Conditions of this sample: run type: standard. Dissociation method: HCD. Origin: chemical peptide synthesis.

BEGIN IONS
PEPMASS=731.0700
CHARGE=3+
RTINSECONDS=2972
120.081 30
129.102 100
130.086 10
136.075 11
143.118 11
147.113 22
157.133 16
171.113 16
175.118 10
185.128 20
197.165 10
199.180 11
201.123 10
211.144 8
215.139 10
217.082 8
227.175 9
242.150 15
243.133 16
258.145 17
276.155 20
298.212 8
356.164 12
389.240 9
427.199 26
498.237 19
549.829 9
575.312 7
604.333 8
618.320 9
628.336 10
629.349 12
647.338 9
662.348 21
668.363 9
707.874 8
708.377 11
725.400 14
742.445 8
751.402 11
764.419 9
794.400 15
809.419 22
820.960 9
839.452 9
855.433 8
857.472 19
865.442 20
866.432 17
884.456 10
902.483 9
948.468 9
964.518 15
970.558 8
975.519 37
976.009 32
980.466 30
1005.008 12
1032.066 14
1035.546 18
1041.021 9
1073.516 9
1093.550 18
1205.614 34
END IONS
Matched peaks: 147.113: y(1) | 276.155: y(2) | 389.240: y(3) | 604.333: y(5) | 751.402: y(6) | 866.432: y(7) | 980.466: y(8) | 1093.550: y(9) | 975.519: y(17)^2 | 1032.066: y(18)^2 | 629.349: b(6) | 742.445: b(7) | 857.472: b(8) | 549.829: b(10)^2 | 129.102: y(1)-H2O | 130.086: y(1)-NH3 | 258.145: y(2)-H2O | 839.452: b(8)-H2O | 725.400: parent-NH3^3 | 120.081: Imm-F
Best candidate: KISSVNLDKLINDFSQIEK, 0.98
Modified residues: none; Calculated monoisotopic mass: 2190.1896 Da; Error: -0.7 ppm; Matched intensity: 42%